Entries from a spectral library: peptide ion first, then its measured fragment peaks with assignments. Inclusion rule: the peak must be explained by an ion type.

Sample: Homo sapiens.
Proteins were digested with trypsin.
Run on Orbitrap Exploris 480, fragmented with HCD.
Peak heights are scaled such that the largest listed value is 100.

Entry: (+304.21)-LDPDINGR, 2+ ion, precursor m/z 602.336
Mz:112.087; y:3.8; ion:R-NH3 immonium
Mz:158.092; y:7.0; ion:y1-NH3
Mz:175.119; y:13.0; ion:y1
Mz:215.114; y:4.1; ion:y2-NH3
Mz:232.140; y:3.7; ion:y2
Mz:305.214; y:16.2; ion:whole tag
Mz:326.171; y:2.5; ion:int. PDI
Mz:328.113; y:2.0; ion:int. DPD
Mz:329.157; y:6.8; ion:y3-NH3
Mz:346.183; y:3.6; ion:y3
Mz:390.303; y:2.6; ion:a1
Mz:418.298; y:7.2; ion:b1
Mz:440.214; y:2.4; ion:int. PDIN
Mz:442.242; y:2.6; ion:y4-NH3
Mz:459.267; y:44.4; ion:y4
Mz:497.235; y:1.4; ion:int. PDING
Mz:533.325; y:23.5; ion:b2
Mz:557.267; y:2.3; ion:y5-NH3
Mz:653.336; y:2.5; ion:y6-H2O
Mz:654.320; y:6.3; ion:y6-NH3
Mz:671.347; y:100.0; ion:y6
Mz:745.404; y:13.7; ion:b4
Mz:769.347; y:1.5; ion:y7-NH3
Mz:786.373; y:1.4; ion:y7
Reliability: 0.99

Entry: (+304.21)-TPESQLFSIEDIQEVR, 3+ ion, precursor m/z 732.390
Mz:120.081; y:61.7; ion:F immonium
Mz:175.119; y:40.1; ion:y1
Mz:274.187; y:24.8; ion:y2
Mz:305.214; y:48.4; ion:whole tag
Mz:406.262; y:100.0; ion:b1
Mz:531.288; y:12.6; ion:y4
Mz:632.358; y:63.2; ion:b3
Mz:644.372; y:42.0; ion:y5
Mz:701.379; y:18.1; ion:b4-H2O
Mz:719.390; y:21.9; ion:b4
Mz:759.399; y:27.9; ion:y6
Mz:847.448; y:62.6; ion:b5
Mz:888.442; y:45.1; ion:y7
Mz:960.532; y:14.4; ion:b6
Mz:1001.526; y:18.1; ion:y8
Mz:1088.559; y:48.9; ion:y9
Mz:1235.627; y:28.4; ion:y10
Reliability: 0.99

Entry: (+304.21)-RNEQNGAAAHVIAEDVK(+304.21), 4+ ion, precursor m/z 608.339
Mz:110.071; y:100.0; ion:H immonium
Mz:157.133; y:1.4; ion:int. IA-CO
Mz:185.128; y:1.4; ion:int. IA
Mz:185.165; y:2.0; ion:int. VI-CO
Mz:213.160; y:1.4; ion:int. VI
Mz:305.214; y:3.8; ion:whole tag
Mz:316.113; y:1.4; ion:int. AED
Mz:451.320; y:19.1; ion:y1
Mz:451.903; y:13.5; ion:b10+++
Mz:484.926; y:1.7; ion:b11+++
Mz:493.752; y:1.4; ion:b6-NH3++
Mz:502.266; y:3.8; ion:b6++
Mz:537.784; y:15.1; ion:b7++
Mz:550.388; y:8.8; ion:y2
Mz:573.303; y:48.5; ion:b8++
Mz:600.307; y:1.7; ion:b9-NH3++
Mz:665.415; y:7.0; ion:y3
Mz:677.350; y:11.7; ion:b10++
Mz:776.451; y:1.5; ion:y4-H2O
Mz:794.458; y:5.1; ion:y4
Mz:865.495; y:8.5; ion:y5
Mz:978.580; y:3.8; ion:y6
Mz:1145.594; y:1.5; ion:b8
Mz:1188.642; y:3.0; ion:a9
Mz:1216.636; y:7.6; ion:b9
Reliability: 0.99

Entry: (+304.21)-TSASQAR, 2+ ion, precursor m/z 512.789
Mz:112.087; y:20.5; ion:R-NH3 immonium
Mz:157.108; y:3.3; ion:y1-H2O
Mz:158.092; y:34.7; ion:y1-NH3
Mz:175.119; y:100.0; ion:y1
Mz:228.097; y:4.4; ion:int. SAS-H2O
Mz:229.129; y:15.9; ion:y2-NH3
Mz:246.108; y:3.2; ion:int. SAS
Mz:246.156; y:14.5; ion:y2
Mz:269.124; y:4.0; ion:int. ASQ-H2O
Mz:287.135; y:6.5; ion:int. ASQ
Mz:305.214; y:6.4; ion:whole tag
Mz:357.187; y:5.9; ion:y3-NH3
Mz:374.214; y:6.5; ion:y3
Mz:406.262; y:10.7; ion:b1
Mz:444.218; y:6.4; ion:y4-NH3
Mz:461.247; y:11.2; ion:y4
Mz:475.282; y:5.2; ion:b2-H2O
Mz:493.293; y:14.8; ion:b2
Mz:503.783; y:4.3; ion:precursor-H2O++
Mz:515.257; y:2.9; ion:y5-NH3
Mz:532.283; y:7.6; ion:y5
Mz:536.336; y:8.3; ion:a3
Mz:546.321; y:4.4; ion:b3-H2O
Mz:564.330; y:28.7; ion:b3
Mz:602.290; y:4.5; ion:y6-NH3
Mz:619.315; y:11.3; ion:y6
Mz:623.366; y:4.4; ion:a4
Mz:633.351; y:11.0; ion:b4-H2O
Mz:651.363; y:23.9; ion:b4
Mz:751.426; y:4.3; ion:a5
Mz:761.410; y:3.0; ion:b5-H2O
Mz:779.422; y:9.3; ion:b5
Reliability: 0.99